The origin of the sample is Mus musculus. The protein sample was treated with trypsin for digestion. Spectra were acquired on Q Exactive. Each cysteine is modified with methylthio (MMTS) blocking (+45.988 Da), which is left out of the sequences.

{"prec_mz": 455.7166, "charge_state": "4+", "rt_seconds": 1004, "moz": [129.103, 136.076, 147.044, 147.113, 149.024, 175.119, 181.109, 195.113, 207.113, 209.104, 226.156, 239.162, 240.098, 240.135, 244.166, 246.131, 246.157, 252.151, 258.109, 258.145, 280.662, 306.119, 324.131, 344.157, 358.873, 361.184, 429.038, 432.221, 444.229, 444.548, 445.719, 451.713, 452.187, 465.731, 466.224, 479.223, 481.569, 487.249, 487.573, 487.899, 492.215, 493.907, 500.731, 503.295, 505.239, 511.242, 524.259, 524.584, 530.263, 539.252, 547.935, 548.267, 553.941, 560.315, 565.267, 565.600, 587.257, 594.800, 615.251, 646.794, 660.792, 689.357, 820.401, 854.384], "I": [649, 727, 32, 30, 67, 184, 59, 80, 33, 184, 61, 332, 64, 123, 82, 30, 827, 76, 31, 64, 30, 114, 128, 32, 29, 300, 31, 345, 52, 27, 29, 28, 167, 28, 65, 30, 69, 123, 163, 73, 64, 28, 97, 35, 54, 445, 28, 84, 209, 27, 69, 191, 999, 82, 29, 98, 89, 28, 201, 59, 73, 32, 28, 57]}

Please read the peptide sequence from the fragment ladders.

In neutral form, the 4+ precursor at m/z 455.7166 has a mass of 1818.837 Da.

Beginning at water plus a proton (19.018), read the y ions from the C-terminus:
y1 175.119: +156.101 = R
y2 246.157: +71.038 = A
y3 361.184: +115.027 = possibly D
y4 432.221: +71.037 = A
y5 560.315: +128.094 = K
y6 689.357: +129.042 = E
y7 820.401: +131.044 = M
Delta (MH+ - last y): 999.44 = an unread stretch

b series (read from the N-terminus; start 1.007, a proton):
b2 209.104: +208.097 = maybe A + H; order not shown
b3 324.131: +115.027 = D
b4 452.187: +128.056 = Q
b5 615.251: +163.064 = Y

Between the cleavages of b 615.251 and y 820.401, by the precursor mass: 385.20 = an unread stretch

Together the steps give <208.097>DQY<385.20>MEKA<115.027>AR, with each open stretch written as its mass.

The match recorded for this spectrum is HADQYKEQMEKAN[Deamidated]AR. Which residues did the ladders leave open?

- HA: calculated 208.096, observed 208.097
- KEQ: calculated 385.196, observed 385.20
- N[Deamidated]: calculated 115.027, observed 115.027
The peptide's calculated mass is 1818.832 Da.

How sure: secure, 99%
Peak labels: y2 246.16 | imm Y 136.08 | y4 432.22 | y3 361.18 | b5 615.25 | y1 175.12 | b2 209.10 | b4 452.19 | b3 324.13 | int KE-H2O 240.14 | b3-H2O 306.12 | b8++ 500.73 | a5 587.26 | y5 560.32 | y8-NH3++ 466.22 | b8-NH3++ 492.22 | int EQ-H2O 240.10 | int KE 258.15 | a2 181.11 | b7-H2O 854.38 | y6 689.36 | y3-NH3 344.16 | int EQ 258.11 | y5++ 280.66 | y7 820.40 | y8-H2O++ 465.73 | y9++ 539.25